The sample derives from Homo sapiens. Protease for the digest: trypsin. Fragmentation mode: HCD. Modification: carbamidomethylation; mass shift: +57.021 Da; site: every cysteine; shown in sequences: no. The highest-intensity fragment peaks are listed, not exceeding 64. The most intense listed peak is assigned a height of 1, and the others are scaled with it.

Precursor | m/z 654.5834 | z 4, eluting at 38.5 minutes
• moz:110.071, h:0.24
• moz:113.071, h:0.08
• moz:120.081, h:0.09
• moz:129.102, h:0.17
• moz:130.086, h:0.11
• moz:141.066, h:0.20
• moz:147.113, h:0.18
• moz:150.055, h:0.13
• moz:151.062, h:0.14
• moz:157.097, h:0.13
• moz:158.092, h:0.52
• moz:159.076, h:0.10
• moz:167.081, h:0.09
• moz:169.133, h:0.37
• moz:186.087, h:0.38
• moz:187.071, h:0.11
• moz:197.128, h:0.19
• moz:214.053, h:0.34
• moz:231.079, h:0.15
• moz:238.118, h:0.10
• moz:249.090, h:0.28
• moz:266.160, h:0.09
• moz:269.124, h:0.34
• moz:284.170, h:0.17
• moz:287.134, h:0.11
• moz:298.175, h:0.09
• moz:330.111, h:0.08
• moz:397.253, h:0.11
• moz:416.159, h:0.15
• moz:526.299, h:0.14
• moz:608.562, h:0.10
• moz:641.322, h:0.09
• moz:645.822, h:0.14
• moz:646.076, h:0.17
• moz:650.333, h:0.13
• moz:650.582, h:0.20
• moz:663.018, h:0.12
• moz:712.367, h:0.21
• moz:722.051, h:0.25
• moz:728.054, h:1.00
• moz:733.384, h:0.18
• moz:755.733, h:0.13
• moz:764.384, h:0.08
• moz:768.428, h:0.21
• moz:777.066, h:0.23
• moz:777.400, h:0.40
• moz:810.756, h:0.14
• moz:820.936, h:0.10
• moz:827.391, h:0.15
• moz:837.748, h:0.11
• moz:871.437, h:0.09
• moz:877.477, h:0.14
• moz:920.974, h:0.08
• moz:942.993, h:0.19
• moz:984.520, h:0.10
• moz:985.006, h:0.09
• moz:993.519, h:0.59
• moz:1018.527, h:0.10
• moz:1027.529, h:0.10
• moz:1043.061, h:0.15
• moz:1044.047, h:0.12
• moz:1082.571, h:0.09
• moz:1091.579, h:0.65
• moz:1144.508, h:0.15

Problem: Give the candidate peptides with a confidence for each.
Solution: NATM(ox)PVTMLIRVKTSEDADELHK
Match confidence: near certain, 99%

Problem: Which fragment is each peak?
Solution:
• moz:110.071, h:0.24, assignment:imm. H
• moz:113.071, h:0.08, assignment:none
• moz:120.081, h:0.09, assignment:none
• moz:129.102, h:0.17, assignment:y1-H2O
• moz:130.086, h:0.11, assignment:y1-NH3
• moz:141.066, h:0.20, assignment:none
• moz:147.113, h:0.18, assignment:y1
• moz:150.055, h:0.13, assignment:none
• moz:151.062, h:0.14, assignment:none
• moz:157.097, h:0.13, assignment:none
• moz:158.092, h:0.52, assignment:a2
• moz:159.076, h:0.10, assignment:internal DA-CO
• moz:167.081, h:0.09, assignment:none
• moz:169.133, h:0.37, assignment:internal PV-CO
• moz:186.087, h:0.38, assignment:b2
• moz:187.071, h:0.11, assignment:internal DA
• moz:197.128, h:0.19, assignment:internal PV
• moz:214.053, h:0.34, assignment:none
• moz:231.079, h:0.15, assignment:internal TM(ox)-H2O
• moz:238.118, h:0.10, assignment:none
• moz:249.090, h:0.28, assignment:internal TM(ox)
• moz:266.160, h:0.09, assignment:y2-H2O
• moz:269.124, h:0.34, assignment:b3-H2O
• moz:284.170, h:0.17, assignment:y2
• moz:287.134, h:0.11, assignment:b3
• moz:298.175, h:0.09, assignment:internal PVT
• moz:330.111, h:0.08, assignment:none
• moz:397.253, h:0.11, assignment:y3
• moz:416.159, h:0.15, assignment:b4-H2O
• moz:526.299, h:0.14, assignment:y4
• moz:608.562, h:0.10, assignment:none
• moz:641.322, h:0.09, assignment:y5
• moz:645.822, h:0.14, assignment:none
• moz:646.076, h:0.17, assignment:none
• moz:650.333, h:0.13, assignment:prec-NH3^4
• moz:650.582, h:0.20, assignment:prec-NH3^4+i
• moz:663.018, h:0.12, assignment:none
• moz:712.367, h:0.21, assignment:y6
• moz:722.051, h:0.25, assignment:none
• moz:728.054, h:1.00, assignment:y19^3
• moz:733.384, h:0.18, assignment:none
• moz:755.733, h:0.13, assignment:none
• moz:764.384, h:0.08, assignment:y13^2
• moz:768.428, h:0.21, assignment:none
• moz:777.066, h:0.23, assignment:y20^3
• moz:777.400, h:0.40, assignment:y20^3+i
• moz:810.756, h:0.14, assignment:y21^3
• moz:820.936, h:0.10, assignment:y14^2
• moz:827.391, h:0.15, assignment:y7
• moz:837.748, h:0.11, assignment:none
• moz:871.437, h:0.09, assignment:none
• moz:877.477, h:0.14, assignment:y15^2
• moz:920.974, h:0.08, assignment:none
• moz:942.993, h:0.19, assignment:y16^2
• moz:984.520, h:0.10, assignment:y17-H2O^2
• moz:985.006, h:0.09, assignment:y17-NH3^2
• moz:993.519, h:0.59, assignment:y17^2
• moz:1018.527, h:0.10, assignment:none
• moz:1027.529, h:0.10, assignment:none
• moz:1043.061, h:0.15, assignment:y18^2
• moz:1044.047, h:0.12, assignment:none
• moz:1082.571, h:0.09, assignment:y19-H2O^2
• moz:1091.579, h:0.65, assignment:y19^2
• moz:1144.508, h:0.15, assignment:y10

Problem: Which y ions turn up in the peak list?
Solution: y1, y2, y3, y4, y5, y6, y7, y10, y13, y14, y15, y16, y17, y18, y19, y20 and y21.

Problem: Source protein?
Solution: Nuclear pore complex protein Nup50 (NUP50, Q9UKX7), residues 438 to 460.

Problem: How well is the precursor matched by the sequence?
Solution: Computed m/z 654.5846, giving -1.9 ppm error.

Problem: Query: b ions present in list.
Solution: b2 and b3.